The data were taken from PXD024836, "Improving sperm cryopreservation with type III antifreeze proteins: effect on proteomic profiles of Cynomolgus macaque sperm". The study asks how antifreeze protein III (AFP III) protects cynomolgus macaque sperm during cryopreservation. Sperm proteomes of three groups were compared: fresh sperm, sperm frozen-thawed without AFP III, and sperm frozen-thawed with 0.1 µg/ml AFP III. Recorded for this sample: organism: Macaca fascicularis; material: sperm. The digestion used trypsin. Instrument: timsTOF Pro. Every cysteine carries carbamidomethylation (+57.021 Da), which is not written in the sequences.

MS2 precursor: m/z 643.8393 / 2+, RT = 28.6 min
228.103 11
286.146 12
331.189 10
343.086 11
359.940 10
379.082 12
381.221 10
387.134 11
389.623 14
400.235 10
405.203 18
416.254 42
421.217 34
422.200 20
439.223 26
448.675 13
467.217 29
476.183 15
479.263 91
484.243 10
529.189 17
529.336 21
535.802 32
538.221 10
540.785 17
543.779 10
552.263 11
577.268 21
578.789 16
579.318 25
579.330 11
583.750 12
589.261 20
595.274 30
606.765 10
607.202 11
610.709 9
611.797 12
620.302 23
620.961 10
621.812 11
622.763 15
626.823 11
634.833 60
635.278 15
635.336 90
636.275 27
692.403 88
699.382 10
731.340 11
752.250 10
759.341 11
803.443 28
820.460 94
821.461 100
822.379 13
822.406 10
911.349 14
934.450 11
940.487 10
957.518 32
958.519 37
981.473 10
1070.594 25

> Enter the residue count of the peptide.
10 residues in total.

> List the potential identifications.
1. ESIHQYLLQR: 99%

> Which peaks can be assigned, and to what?
y3+ 416.254
y4+ 529.336
y5+ 692.403
y6+ 820.460
y7+ 957.518
y7++ 479.263
y8+ 1070.594
y8++ 535.802
y9++ 579.330
b4+ 467.217
b5+ 595.274
y2-NH3+ 286.146
y6-NH3+ 803.443
y7-NH3+ 940.487
b5-H2O+ 577.268
b8-NH3++ 484.243
a4+ 439.223
parent-H2O++ 634.833
parent-NH3++ 635.336
y7+ isotope 958.519

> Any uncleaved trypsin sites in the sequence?
None.

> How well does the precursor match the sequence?
Calculation gives m/z 643.8462, hence an error of -10.7 ppm.

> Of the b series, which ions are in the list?
b4 and b5.

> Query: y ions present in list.
y3, y4, y5, y6, y7, y8 and y9.